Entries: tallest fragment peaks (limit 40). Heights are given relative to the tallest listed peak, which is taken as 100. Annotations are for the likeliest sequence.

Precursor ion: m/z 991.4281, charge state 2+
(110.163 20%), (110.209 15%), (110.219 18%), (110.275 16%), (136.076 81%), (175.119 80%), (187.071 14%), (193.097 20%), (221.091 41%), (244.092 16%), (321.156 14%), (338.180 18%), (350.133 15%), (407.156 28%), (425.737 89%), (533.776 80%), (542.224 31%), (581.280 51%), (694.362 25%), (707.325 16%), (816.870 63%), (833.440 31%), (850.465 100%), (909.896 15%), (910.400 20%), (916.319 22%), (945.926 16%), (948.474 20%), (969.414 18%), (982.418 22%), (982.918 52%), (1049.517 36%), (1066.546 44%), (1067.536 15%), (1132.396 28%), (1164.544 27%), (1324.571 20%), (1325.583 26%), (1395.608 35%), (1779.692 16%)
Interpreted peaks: {"136.076": "imm(Y)", "175.119": "y1", "187.071": "int. GE", "193.097": "a2", "221.091": "b2", "244.092": "int. GEG", "321.156": "y2-NH3", "338.180": "y2", "350.133": "b3", "407.156": "b4", "533.776": "y8^2", "581.280": "y4", "816.870": "y13^2", "833.440": "y6-NH3", "850.465": "y6", "909.896": "y15^2", "910.400": "y15^2 M+1", "916.319": "b8", "948.474": "y7-NH3", "982.418": "parent-H2O^2", "982.918": "parent-NH3^2", "1049.517": "y8-NH3", "1066.546": "y8", "1132.396": "b10", "1164.544": "y9-NH3", "1324.571": "y10-NH3", "1325.583": "y10-NH3 M+1", "1395.608": "y11-NH3"}
Possible sequences:
1. YGEGYAC(+57.02)DTDLRGWYR | 99%
Mods: carbamidomethylation on C7
Calculated monoisotopic mass: 1980.8425 Da
Mass error: -0.4 ppm
Bond coverage: 9 of 15
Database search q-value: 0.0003
Neutral mass: 1980.842 Da
Peptide ends: one end was not made by the enzyme
Order not shown by the fragments: Y5-D8, T9-D10, L11-R12, G13-W14

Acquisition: Sample source (organism): Homo sapiens. Experimental condition: material: urine; method: Orbitrap Exploris 480, FAIMS 3 compensation voltages, 180 min gradient. The digest was prepared with trypsin. The data were collected using HCD fragmentation.